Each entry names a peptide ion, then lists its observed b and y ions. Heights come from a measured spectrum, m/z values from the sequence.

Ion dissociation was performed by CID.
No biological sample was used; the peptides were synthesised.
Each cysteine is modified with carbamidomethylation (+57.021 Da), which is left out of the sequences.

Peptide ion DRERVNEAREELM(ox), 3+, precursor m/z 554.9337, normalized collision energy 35
279.137 50 y2
450.220 100 b7++
537.222 100 y4
696.333 100 y11++
749.374 100 b12++
764.361 100 y6

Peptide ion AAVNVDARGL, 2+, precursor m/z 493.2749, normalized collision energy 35
143.081 2 b2
189.123 5 y2
242.150 11 b3
345.224 9 y3
356.193 15 b4
372.704 3 y7++
399.217 10 b8++
416.262 25 y4
422.238 69 y8++
427.728 15 b9++
455.261 38 b5
457.756 10 y9++
531.289 100 y5
570.288 8 b6
630.357 29 y6
641.325 4 b7
744.400 55 y7
797.426 13 b8
843.468 11 y8
854.448 4 b9

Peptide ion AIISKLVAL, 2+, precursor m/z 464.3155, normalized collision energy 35
132.102 2 y1
185.128 32 b2
203.139 18 y2
298.213 12 b3
302.207 4 y3
363.250 2 b7++
372.255 20 y7++
385.245 7 b4
398.768 12 b8++
415.292 4 y4
428.797 2 y8++
513.340 2 b5
543.386 6 y5
626.424 5 b6
630.419 31 y6
725.492 38 b7
743.503 100 y7
796.529 21 b8

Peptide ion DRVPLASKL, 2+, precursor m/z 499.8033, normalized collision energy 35
260.197 13 y2
272.135 6 b2
347.229 15 y3
370.208 3 b7++
371.204 13 b3
418.266 7 y4
434.256 12 b8++
442.290 72 y8++
468.257 3 b4
581.341 29 b5
628.403 9 y6
652.378 92 b6
727.471 4 y7
739.410 100 b7
867.505 13 b8

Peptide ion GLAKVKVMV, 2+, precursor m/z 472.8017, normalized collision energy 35
171.113 33 b2
242.150 47 b3
249.127 47 y2
299.208 2 b6++
348.195 9 y3
352.230 19 y6++
370.245 16 b4
387.749 100 y7++
414.262 88 b8++
444.291 8 y8++
469.313 3 b5
575.359 67 y5
597.408 19 b6
696.477 65 b7
703.453 33 y6
774.491 40 y7
827.517 19 b8

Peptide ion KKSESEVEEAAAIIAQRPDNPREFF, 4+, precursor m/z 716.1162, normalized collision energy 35
394.711 1 b7++
459.232 3 b8++
473.272 1 b4
497.256 2 y12+++
523.754 5 b9++
534.951 2 y13+++
559.272 21 b10++
560.304 4 b5
582.309 1 y15+++
589.291 10 y9++
594.791 22 b11++
614.330 8 b17+++
630.309 53 b12++
653.320 32 y10++
685.023 3 b19+++
686.851 62 b13++
689.346 66 b6
692.017 2 y18+++
695.351 3 y5
743.393 37 b14++
745.381 100 y12++
778.912 24 b15++
788.415 5 b7
801.923 75 y13++
809.394 5 y6
837.442 71 y14++
840.078 3 y22+++
842.941 9 b16++
872.960 48 y15++
899.459 4 b24+++
908.479 19 y16++
911.787 4 y24+++
917.457 4 b8
973.000 12 y17++
1021.474 4 y8
1037.521 4 y18++
1046.500 2 b9
1117.537 2 b10
1188.574 2 b11
1259.611 1 b12

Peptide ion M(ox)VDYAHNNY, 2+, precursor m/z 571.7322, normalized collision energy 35
182.081 4 y1
247.111 28 b2
296.124 4 y2
362.138 29 b3
410.167 6 y3
424.174 4 b7++
481.195 76 b8++
498.215 2 y8++
525.201 16 b4
547.226 19 y4
596.238 8 b5
618.263 34 y5
733.297 13 b6
781.326 35 y6
847.340 11 b7
896.353 100 y7
961.383 15 b8
995.422 4 y8